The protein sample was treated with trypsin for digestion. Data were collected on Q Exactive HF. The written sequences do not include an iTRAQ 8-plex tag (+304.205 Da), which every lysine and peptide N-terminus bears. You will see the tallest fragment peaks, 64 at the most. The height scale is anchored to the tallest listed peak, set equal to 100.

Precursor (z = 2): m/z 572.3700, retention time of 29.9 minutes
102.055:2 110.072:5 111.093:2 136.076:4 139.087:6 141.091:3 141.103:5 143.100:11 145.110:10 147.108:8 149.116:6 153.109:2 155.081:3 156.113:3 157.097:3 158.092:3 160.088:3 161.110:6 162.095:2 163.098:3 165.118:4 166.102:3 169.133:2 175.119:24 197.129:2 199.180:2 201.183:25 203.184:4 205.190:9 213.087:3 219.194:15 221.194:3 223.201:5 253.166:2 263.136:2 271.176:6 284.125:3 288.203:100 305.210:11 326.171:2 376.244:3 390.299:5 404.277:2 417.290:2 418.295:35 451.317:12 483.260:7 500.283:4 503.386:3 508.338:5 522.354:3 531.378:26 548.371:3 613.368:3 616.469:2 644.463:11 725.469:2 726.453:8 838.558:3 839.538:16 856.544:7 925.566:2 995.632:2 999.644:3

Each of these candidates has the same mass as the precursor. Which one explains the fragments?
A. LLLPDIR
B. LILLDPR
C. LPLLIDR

Choice A, LLLPDIR. How many b and y ions does each candidate match? 9 for A, 7 for B and 3 for C.

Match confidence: 85%
Runners-up: LLLPDLR, 10%
Fragment assignments (top candidate): 175.119 y1, 288.203 y2, 500.283 y4, 613.368 y5, 726.453 y6, 418.295 b1, 531.378 b2, 644.463 b3, 856.544 b5, 158.092 y1-NH3, 271.176 y2-NH3, 483.260 y4-NH3, 390.299 a1, 503.386 a2, 616.469 a3, 213.087 internal PD, 326.171 internal LPD, 305.210 whole tag